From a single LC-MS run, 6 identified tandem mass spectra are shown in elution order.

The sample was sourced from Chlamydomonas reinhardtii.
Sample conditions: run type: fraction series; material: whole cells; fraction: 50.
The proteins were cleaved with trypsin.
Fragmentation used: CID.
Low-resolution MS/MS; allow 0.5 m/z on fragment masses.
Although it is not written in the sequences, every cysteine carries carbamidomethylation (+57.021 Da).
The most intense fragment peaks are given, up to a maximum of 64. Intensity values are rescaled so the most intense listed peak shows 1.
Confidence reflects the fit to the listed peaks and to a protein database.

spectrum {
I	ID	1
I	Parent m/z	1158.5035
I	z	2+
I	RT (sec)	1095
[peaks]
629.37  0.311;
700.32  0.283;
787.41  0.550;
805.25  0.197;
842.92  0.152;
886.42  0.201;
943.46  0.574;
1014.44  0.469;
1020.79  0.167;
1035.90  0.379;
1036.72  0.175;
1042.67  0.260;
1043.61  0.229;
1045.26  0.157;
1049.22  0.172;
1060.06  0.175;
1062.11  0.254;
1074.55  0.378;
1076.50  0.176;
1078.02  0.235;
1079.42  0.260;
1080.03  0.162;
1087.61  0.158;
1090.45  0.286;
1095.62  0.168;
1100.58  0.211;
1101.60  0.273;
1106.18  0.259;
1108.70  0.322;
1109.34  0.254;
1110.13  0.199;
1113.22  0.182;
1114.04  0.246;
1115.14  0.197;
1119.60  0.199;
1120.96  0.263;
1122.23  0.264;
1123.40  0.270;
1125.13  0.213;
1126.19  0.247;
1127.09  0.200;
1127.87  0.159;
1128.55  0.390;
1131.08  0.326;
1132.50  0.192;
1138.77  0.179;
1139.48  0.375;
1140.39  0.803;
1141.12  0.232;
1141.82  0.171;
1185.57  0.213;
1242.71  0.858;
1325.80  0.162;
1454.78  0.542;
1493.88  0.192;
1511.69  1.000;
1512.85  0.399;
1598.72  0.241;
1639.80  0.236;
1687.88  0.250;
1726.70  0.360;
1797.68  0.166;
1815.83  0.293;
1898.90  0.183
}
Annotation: [(629.37, "y7"), (700.32, "y8"), (886.42, "y10"), (943.46, "y11"), (1014.44, "y12"), (1128.55, "y13"), (1185.57, "y14"), (1242.71, "y15"), (1454.78, "y17"), (1511.69, "y18"), (1639.80, "y20"), (1726.70, "y21"), (1898.90, "y23"), (1035.90, "y25²⁺"), (1079.42, "y26²⁺"), (805.25, "b10"), (1074.55, "b13"), (1687.88, "b21"), (1815.83, "b23"), (787.41, "b10-H2O"), (1598.72, "b20-H2O"), (1797.68, "b23-H2O"), (1512.85, "y18 iso1")]
Assignment: GTSATGDSGAGPDGGNAGGEAGAGPEAK
Chance of being right: 0.99
Bond coverage: 16 of 27; Species: Chlamydomonas reinhardtii; Measured neutral mass: 2314.992 Da

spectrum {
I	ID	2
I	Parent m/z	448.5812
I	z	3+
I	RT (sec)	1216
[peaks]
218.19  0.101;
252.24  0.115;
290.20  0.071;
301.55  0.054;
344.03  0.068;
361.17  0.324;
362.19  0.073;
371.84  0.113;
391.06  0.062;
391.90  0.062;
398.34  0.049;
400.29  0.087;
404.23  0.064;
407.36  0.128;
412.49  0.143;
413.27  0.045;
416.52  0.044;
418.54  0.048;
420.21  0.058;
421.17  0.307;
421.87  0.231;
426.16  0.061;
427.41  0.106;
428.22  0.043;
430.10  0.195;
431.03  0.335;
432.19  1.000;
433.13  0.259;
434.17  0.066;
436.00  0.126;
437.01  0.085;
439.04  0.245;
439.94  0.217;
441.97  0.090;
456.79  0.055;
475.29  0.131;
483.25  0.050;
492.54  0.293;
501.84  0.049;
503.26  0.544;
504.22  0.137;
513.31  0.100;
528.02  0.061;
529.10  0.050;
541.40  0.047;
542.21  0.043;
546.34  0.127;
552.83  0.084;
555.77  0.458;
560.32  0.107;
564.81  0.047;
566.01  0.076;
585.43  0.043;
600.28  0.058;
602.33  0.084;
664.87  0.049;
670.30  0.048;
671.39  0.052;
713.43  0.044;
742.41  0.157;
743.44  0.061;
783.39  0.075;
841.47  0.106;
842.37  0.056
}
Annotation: [(290.20, "y2"), (361.17, "y3"), (432.19, "y4"), (503.26, "y5"), (252.24, "y5²⁺"), (602.33, "y6"), (513.31, "b5"), (600.28, "b6"), (671.39, "b7"), (742.41, "b8"), (371.84, "b8²⁺"), (841.47, "b9"), (421.17, "b9²⁺"), (456.79, "b10²⁺"), (492.54, "b11²⁺"), (407.36, "y9-H2O²⁺"), (362.19, "y3 iso1"), (433.13, "y4 iso1"), (504.22, "y5 iso1"), (743.44, "b8 iso1"), (842.37, "b9 iso1")]
Assignment: LKAEASAAVAAADR
Chance of being right: 0.99
Bond coverage: 8 of 13; Species: Chlamydomonas reinhardtii; Measured neutral mass: 1342.722 Da

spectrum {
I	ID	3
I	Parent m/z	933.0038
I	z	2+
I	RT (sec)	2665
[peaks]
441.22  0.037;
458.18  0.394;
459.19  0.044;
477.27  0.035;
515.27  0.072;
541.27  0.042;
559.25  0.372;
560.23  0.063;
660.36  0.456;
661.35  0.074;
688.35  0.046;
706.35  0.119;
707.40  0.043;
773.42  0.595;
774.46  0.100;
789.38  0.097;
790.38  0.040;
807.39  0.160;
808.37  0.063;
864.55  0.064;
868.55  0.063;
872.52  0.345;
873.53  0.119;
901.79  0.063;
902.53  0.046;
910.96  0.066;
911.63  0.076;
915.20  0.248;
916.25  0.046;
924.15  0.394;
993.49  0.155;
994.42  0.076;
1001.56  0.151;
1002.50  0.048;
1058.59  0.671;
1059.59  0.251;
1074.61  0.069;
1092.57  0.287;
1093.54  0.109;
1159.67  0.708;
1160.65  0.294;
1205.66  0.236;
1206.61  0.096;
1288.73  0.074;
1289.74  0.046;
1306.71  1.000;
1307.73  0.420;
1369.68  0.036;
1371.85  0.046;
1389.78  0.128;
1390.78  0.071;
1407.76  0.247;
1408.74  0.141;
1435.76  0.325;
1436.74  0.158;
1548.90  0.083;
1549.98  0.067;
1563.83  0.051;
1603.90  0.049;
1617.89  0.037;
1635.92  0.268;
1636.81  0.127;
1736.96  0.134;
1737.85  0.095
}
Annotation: [(458.18, "y4"), (660.36, "y6"), (773.42, "y7"), (872.52, "y8"), (1001.56, "y9"), (1058.59, "y10"), (1159.67, "y11"), (1306.71, "y12"), (1435.76, "y13"), (1548.90, "y14"), (1635.92, "y15"), (1736.96, "y16"), (706.35, "b6"), (807.39, "b7"), (864.55, "b8"), (993.49, "b9"), (1092.57, "b10"), (1205.66, "b11"), (1407.76, "b13"), (1603.90, "b15"), (441.22, "y4-NH3"), (1617.89, "y15-H2O"), (688.35, "b6-H2O"), (789.38, "b7-H2O"), (1074.61, "b10-H2O"), (1389.78, "b13-H2O"), (559.25, "y5 or b5"), (924.15, "p-H2O²⁺"), (459.19, "y4 iso1"), (661.35, "y6 iso1"), (707.40, "b6 iso1"), (774.46, "y7 iso1"), (808.37, "b7 iso1"), (873.53, "y8 iso1"), (994.42, "b9 iso1"), (1002.50, "y9 iso1"), (1059.59, "y10 iso1"), (1093.54, "b10 iso1"), (1160.65, "y11 iso1"), (1206.61, "b11 iso1"), (1307.73, "y12 iso1"), (1408.74, "b13 iso1"), (1436.74, "y13 iso1"), (1549.98, "y14 iso1"), (1636.81, "y15 iso1"), (1737.85, "y16 iso1")]
Assignment: KTSLEFTGEVLTTPVSR
Chance of being right: 0.99
Bond coverage: 13 of 16; Species: Chlamydomonas reinhardtii; Measured neutral mass: 1863.993 Da

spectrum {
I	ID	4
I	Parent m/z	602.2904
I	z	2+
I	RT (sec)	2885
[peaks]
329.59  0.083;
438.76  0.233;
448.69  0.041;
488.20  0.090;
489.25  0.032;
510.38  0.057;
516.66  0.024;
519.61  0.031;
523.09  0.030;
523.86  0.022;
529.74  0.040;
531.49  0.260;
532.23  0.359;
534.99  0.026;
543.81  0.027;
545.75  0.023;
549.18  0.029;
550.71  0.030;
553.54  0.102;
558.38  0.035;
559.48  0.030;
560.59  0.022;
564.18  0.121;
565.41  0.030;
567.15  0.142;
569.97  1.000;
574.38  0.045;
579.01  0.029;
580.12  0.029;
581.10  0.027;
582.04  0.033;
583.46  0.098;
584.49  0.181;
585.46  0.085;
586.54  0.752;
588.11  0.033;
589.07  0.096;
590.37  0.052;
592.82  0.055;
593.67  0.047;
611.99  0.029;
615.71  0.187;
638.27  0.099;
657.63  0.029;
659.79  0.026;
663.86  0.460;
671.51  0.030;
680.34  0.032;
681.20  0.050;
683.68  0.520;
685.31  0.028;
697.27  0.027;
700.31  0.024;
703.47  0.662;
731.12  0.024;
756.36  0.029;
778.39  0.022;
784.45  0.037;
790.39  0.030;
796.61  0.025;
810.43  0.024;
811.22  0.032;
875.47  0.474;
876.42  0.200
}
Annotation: [(519.61, "y4"), (875.47, "y7"), (531.49, "y8²⁺"), (567.15, "y9²⁺"), (329.59, "b3"), (586.54, "b5"), (876.42, "y7 iso1")]
Assignment: AAWPCVASWR
Chance of being right: 0.95
Bond coverage: 5 of 9; Species: Chlamydomonas reinhardtii; Measured neutral mass: 1202.566 Da

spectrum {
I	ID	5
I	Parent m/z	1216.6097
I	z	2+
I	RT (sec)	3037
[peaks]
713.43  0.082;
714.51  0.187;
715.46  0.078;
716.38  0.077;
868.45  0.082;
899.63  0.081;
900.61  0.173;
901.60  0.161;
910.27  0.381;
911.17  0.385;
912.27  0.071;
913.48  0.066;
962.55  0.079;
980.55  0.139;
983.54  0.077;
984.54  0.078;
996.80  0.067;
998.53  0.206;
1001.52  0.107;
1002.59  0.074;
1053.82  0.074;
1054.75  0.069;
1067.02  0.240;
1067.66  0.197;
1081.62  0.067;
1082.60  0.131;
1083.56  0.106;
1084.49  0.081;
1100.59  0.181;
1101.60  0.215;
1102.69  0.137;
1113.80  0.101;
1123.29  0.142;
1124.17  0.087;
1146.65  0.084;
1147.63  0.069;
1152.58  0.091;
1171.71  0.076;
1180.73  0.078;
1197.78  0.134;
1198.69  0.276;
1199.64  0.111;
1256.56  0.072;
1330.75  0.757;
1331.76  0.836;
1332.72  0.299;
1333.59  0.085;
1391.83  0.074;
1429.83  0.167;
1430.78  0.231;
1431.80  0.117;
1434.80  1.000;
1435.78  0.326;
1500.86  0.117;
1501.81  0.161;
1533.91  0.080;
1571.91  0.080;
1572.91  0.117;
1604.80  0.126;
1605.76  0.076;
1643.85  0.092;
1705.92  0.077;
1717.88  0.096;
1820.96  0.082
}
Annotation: [(868.45, "y8"), (1081.62, "y11"), (1434.80, "y16"), (1533.91, "y17"), (1705.92, "y19"), (1067.02, "y24²⁺"), (899.63, "b10"), (998.53, "b11"), (980.55, "b11-H2O"), (1152.58, "y12 or b13"), (1435.78, "y16 iso1")]
Assignment: DLAPASATGDVPGGAAAAAAAEDLPPR
Chance of being right: 0.90
Bond coverage: 6 of 26; Species: Chlamydomonas reinhardtii; Measured neutral mass: 2431.205 Da

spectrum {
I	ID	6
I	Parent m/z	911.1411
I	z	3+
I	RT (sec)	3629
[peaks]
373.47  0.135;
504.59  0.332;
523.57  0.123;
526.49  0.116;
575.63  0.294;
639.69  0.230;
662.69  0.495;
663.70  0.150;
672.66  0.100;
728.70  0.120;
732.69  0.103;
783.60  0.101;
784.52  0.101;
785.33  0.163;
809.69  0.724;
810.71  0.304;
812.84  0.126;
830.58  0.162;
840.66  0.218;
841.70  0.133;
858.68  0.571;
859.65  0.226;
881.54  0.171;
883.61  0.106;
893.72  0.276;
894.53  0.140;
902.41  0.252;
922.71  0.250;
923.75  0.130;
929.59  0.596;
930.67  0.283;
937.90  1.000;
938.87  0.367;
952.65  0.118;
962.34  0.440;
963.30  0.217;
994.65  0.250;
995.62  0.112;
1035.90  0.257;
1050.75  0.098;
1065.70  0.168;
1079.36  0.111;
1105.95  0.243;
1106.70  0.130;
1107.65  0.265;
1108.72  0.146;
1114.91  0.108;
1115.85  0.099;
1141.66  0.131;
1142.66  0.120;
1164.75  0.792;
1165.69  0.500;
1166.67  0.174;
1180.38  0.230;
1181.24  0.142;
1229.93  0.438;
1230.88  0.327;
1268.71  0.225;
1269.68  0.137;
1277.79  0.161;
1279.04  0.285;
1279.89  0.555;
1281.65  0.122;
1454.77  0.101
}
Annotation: [(373.47, "y3"), (504.59, "y4"), (575.63, "y5"), (662.69, "y6"), (809.69, "y7"), (922.71, "y8"), (1050.75, "y9"), (1107.65, "y10"), (1164.75, "y11"), (1277.79, "y12"), (639.69, "y12²⁺"), (732.69, "y13²⁺"), (902.41, "y18²⁺"), (937.90, "y19²⁺"), (1281.65, "y25²⁺"), (672.66, "b6"), (858.68, "b8"), (929.59, "b9"), (1268.71, "b14"), (1454.77, "b15"), (962.34, "b20²⁺"), (1035.90, "b21²⁺"), (1079.36, "b22²⁺"), (1114.91, "b23²⁺"), (1180.38, "b24²⁺"), (1229.93, "b25²⁺"), (840.66, "b8-H2O"), (1065.70, "b11-H2O"), (1105.95, "b23-H2O²⁺"), (663.70, "y6 iso1"), (810.71, "y7 iso1"), (859.65, "b8 iso1"), (923.75, "y8 iso1"), (930.67, "b9 iso1"), (1108.72, "y10 iso1"), (1165.69, "y11 iso1"), (1269.68, "b14 iso1")]
Assignment: VALMEQSVAPGGGAWLGGQLFSAMVVR
Chance of being right: 0.99
Bond coverage: 16 of 26; Species: Chlamydomonas reinhardtii; Measured neutral mass: 2730.401 Da